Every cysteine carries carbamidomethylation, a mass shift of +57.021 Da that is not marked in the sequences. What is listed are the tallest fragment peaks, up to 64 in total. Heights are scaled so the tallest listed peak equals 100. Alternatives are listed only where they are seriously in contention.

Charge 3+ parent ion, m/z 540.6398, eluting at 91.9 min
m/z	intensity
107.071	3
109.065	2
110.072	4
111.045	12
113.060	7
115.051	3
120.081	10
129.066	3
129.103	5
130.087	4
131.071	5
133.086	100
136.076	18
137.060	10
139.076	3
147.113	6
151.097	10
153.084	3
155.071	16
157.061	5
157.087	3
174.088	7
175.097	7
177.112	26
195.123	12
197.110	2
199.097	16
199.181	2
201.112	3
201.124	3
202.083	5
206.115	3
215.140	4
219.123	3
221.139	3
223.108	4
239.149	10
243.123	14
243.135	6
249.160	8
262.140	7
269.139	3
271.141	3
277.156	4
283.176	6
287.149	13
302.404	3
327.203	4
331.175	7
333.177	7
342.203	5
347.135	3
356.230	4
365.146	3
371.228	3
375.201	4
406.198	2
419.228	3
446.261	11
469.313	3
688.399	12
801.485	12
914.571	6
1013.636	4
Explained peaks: y1 +K 147.113 | y2 +D 262.140 | y3 +A 333.177 | y4 +L 446.261 | y5 +K[GG] 688.399 | y6 +L 801.485 | y7 +L 914.571 | y8 +V 1013.636 | b2 +NS 202.083 | b3 +Y 365.146 | y1-H2O 129.103 | y1-NH3 130.087 | b3-H2O 347.135 | a2 174.088 | LEV internal 342.203 | YLE internal 406.198 | LLK[GG] internal 469.313 | imm(Y) 136.076
Call: NSYLEVLLK[GG]LADK
Chance of being right: 0.99
Mods: a diglycine remnant of ubiquitin on K9 | Molecular formula: C73H122N18O23 | Mass error: +2.8 ppm | Source protein: Protein disulfide-isomerase A6 (PDIA6, Q15084) | Location: 314-326

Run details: Source organism: Homo sapiens. Experimental condition: strain: U2OS; material: cells; treatment: MG132 (proteasome inhibitor); dose: 10 µM; time: 4 h; medium: DMEM with 10% fetal bovine serum; extract: diGly (K-ε-GG) antibody enrichment; fraction: pool P1. The digestion used trypsin. Precursors were fragmented using HCD; instrument: Q Exactive.